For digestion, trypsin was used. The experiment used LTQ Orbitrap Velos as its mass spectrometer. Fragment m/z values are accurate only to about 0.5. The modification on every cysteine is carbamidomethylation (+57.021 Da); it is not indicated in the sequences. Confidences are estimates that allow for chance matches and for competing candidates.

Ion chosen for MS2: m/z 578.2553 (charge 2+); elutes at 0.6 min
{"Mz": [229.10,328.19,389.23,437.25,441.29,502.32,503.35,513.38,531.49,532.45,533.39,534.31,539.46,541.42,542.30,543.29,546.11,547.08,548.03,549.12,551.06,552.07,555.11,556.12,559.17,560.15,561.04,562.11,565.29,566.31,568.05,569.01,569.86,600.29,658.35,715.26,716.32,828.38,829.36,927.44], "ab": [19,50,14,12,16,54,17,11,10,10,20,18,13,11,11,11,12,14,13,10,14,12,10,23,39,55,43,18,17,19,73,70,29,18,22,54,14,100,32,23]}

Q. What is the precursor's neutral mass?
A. Neutral mass: 1154.496 Da; formula: (m/z − 1.00728) × 2.

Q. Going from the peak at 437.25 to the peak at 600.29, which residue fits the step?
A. A gap of 163.04 fits tyrosine (Y), residue mass 163.06.

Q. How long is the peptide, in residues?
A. It has 9 residues.

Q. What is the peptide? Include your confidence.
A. NNVLDYDM[Oxidation]R [0.99]

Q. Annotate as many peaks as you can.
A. y6 at 828.38, y5 at 715.26, b3 at 328.19, y6 13C at 829.36, y7 at 927.44, b2 at 229.10, y4 at 600.29, b4 at 441.29, y5 13C at 716.32, y3 at 437.25

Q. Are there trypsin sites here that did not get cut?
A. No missed cleavages.

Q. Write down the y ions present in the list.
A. y3, y4, y5, y6 and y7.

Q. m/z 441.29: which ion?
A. m/z 441.29 corresponds to b4, i.e. the first 4 residues (NNVL), charge 1+.

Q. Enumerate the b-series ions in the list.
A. b2, b3 and b4.